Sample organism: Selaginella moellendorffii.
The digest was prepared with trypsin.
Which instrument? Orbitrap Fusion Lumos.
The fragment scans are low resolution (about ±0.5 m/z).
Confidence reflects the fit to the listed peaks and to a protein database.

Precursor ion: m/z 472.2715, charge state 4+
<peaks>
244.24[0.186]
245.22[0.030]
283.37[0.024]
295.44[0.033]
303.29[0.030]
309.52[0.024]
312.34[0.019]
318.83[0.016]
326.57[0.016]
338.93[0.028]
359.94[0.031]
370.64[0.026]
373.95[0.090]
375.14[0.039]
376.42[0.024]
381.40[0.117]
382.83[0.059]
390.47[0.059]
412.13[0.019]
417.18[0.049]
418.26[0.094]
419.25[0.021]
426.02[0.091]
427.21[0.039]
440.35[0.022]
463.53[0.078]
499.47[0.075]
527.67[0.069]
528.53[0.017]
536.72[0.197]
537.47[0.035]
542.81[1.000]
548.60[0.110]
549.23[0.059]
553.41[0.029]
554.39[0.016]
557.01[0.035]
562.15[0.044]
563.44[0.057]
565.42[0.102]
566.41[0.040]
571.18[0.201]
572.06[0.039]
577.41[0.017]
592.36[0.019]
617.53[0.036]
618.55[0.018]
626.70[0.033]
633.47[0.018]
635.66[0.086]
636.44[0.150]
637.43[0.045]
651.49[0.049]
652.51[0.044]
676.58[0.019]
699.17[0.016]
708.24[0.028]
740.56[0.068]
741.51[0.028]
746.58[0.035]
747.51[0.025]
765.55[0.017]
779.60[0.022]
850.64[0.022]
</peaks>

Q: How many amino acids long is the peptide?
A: It has 17 residues.

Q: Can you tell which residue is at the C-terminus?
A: Lysine (K)

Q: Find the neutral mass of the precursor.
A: It comes to 1885.057 Da, via (m/z − 1.00728) × 4.

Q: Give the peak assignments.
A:
* 244.24 = y2
* 635.66 = y12^2+
* 373.95 = b6^2+
* 548.60 = b15^3+
* 536.72 = b10-H2O^2+
* 571.18 = y11^2+ or y5

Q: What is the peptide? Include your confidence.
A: LKDFLESGTVKPVIDPK, probable, 95%